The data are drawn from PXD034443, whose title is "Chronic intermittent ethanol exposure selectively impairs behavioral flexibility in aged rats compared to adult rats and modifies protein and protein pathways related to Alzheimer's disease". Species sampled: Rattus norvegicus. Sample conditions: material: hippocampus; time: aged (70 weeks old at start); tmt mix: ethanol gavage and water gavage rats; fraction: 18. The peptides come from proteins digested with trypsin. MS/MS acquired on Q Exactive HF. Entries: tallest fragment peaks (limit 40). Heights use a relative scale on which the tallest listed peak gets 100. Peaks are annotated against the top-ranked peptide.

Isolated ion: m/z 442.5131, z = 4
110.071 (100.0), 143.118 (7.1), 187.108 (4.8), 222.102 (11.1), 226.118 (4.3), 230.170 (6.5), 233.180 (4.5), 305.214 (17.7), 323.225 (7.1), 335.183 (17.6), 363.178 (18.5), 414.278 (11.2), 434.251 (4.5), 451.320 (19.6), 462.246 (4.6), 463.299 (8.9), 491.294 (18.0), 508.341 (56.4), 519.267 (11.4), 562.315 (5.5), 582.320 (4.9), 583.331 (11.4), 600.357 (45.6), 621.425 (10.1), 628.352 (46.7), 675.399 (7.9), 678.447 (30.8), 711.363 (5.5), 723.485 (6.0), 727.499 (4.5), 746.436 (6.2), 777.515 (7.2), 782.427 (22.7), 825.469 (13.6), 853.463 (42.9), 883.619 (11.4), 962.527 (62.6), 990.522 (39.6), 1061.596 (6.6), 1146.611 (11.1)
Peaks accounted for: 451.32 is y1 +K[+304.2071], 508.34 is y2 +G, 621.43 is y3 +L, 678.45 is y4 +G, 777.52 is y5 +V, 491.29 is b1 +[+304.2071]-W, 628.35 is b2 +H, 782.43 is b4 +PG, 853.46 is b5 +A, 990.52 is b6 +H, 1146.61 is b8 +VG, 463.30 is a1, 600.36 is a2, 825.47 is a5, 962.53 is a6, 226.12 is internal PGA, 363.18 is internal HPGA, 462.25 is internal PGAHV, 519.27 is internal PGAHVG, 110.07 is immonium H, 305.21 is intact tag
Likeliest peptide: [+304.2071]-WHPGAHVGLGK[+304.2071]
ID confidence: 99%
Elemental formula: C70[13C]14H129N19[15N]4O18; Calculated monoisotopic mass: 1766.0237 Da; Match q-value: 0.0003; Protein's organism: Rattus norvegicus; Measured neutral mass: 1766.023 Da; Order not shown by the fragments: P3-G4